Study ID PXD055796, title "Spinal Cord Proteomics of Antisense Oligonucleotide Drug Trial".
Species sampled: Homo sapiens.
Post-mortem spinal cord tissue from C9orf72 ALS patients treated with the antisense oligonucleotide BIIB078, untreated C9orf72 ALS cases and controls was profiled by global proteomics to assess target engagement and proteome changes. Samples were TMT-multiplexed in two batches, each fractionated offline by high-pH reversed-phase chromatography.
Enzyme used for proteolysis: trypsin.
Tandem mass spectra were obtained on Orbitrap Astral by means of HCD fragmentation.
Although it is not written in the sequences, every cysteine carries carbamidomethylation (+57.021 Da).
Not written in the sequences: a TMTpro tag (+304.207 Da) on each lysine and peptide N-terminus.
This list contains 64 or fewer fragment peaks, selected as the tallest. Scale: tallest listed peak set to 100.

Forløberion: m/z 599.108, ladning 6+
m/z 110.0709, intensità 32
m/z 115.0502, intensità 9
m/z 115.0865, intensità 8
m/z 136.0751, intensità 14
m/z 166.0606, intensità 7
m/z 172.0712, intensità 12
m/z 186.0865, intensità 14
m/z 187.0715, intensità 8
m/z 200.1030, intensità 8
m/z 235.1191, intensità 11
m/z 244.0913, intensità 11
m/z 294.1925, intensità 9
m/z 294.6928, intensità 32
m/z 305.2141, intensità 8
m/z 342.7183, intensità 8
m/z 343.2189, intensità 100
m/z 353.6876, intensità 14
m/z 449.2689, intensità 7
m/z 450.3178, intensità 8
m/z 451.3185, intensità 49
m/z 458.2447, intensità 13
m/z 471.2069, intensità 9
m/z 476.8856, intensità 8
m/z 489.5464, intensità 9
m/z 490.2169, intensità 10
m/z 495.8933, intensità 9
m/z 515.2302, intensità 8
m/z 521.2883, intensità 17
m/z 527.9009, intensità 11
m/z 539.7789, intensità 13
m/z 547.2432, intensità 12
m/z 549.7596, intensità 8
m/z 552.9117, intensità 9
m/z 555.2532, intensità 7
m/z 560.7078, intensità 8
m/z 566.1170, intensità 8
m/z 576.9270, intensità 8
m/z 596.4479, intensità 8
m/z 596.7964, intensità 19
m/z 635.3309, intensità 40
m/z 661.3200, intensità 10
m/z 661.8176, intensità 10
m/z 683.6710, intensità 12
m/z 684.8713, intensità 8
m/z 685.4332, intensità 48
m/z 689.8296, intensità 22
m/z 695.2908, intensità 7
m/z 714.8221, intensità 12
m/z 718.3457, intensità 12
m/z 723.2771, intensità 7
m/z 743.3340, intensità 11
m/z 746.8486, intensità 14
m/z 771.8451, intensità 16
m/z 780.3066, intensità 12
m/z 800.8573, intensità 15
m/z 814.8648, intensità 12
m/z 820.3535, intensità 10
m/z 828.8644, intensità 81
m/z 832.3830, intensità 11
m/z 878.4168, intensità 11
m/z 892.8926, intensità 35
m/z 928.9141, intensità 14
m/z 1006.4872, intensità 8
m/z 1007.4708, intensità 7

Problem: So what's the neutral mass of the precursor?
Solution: 3588.604 Da, i.e. (m/z − 1.00728) × 6.

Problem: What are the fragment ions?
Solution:
110.0709  Imm-H
115.0502  int(GG)
136.0751  Imm-Y
172.0712  int(GGG)
186.0865  int(NA)
187.0715  int(GE)
200.1030  int(AGA)
235.1191  int(PH)
244.0913  int(DQ)
294.6928  y2^2
305.2141  whole tag
343.2189  y3^2
451.3185  y1
458.2447  y5^2
521.2883  b2
539.7789  y6^2
555.2532  y14^3
596.7964  y7^2
635.3309  b3
661.3200  y8^2
661.8176  y8^2 M+1
685.4332  y3
689.8296  y9^2
714.8221  b13^2
718.3457  y10^2
743.3340  b14^2
746.8486  y11^2
771.8451  b15^2
820.3535  b17-NH3^2
828.8644  b17^2
832.3830  y14^2
878.4168  b6
892.8926  b19^2

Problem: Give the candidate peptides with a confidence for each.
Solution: TDNAGDQHGGGGGGGGGAGAAGGGGGGENYDDPHK
Est. probability: 99%

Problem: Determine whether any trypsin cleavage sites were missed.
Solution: No missed sites.